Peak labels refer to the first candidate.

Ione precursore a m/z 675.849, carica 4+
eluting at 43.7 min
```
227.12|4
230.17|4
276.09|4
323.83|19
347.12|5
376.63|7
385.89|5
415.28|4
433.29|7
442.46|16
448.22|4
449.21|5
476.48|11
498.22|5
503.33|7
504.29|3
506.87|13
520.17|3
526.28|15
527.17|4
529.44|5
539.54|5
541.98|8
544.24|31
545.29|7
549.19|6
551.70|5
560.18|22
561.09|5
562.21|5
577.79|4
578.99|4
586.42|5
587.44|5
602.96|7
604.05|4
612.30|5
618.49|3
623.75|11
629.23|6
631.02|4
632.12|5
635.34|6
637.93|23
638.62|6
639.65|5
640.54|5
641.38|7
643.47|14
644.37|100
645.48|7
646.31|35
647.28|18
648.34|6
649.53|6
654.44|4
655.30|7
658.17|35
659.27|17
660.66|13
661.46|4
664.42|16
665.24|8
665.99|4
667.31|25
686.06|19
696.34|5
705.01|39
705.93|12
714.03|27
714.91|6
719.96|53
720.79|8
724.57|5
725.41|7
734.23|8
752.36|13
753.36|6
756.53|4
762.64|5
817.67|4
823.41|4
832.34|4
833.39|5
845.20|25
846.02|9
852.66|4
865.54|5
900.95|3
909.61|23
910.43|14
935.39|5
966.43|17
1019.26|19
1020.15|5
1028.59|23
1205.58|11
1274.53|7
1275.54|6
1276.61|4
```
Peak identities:
276.09	y2+
549.19	y5+
646.31	y6+
323.83	y6++
832.34	y8+
1274.53	y12+
637.93	y12++
845.20	y14++
909.61	y15++
966.43	y16++
644.37	y16+++
719.96	y18+++
544.24	b3+
641.38	b4+
442.46	b6++
506.87	b7++
762.64	b10++
623.75	b13+++
686.06	b15+++
526.28	b3-H2O+
752.36	b5-H2O+
865.54	b6-H2O+
1019.26	b15-H2O++
714.03	b9++ or y18-H2O+++
527.17	b3-H2O+ isotope
545.29	b3+ isotope
647.28	y6+ isotope
1275.54	y12+ isotope
Best candidate: EGK(+229.16)PEIEGK(+229.16)PESEGEPGSETR
Estimated probability: 99%
Mods: a TMT 6/10/11-plex tag on K3 and a TMT 6/10/11-plex tag on K9; Molecular formula: C108[13C]8H188N28[15N]2O43; Share of listed intensity explained: 49%; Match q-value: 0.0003; Source protein: Transcription elongation factor A protein-like 4 (TCEAL4, Q96EI5); Location: 91-111; Protein's organism: Homo sapiens; Neutral mass: 2699.367 Da; Stretches of unproven order: E1-K3, G8-K9, E11-E13, G14-E15, G17-E19, T20-R21

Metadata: The sample comes from Homo sapiens. The sample: strain: SH-SY5Y; material: cell lysate; extract: streptavidin enrichment of probe-labelled proteins. Digestion of the proteins employed trypsin. Mass spectrometer Orbitrap Fusion Lumos, fragmentation CID. Low-resolution MS/MS; allow 0.5 m/z on fragment masses.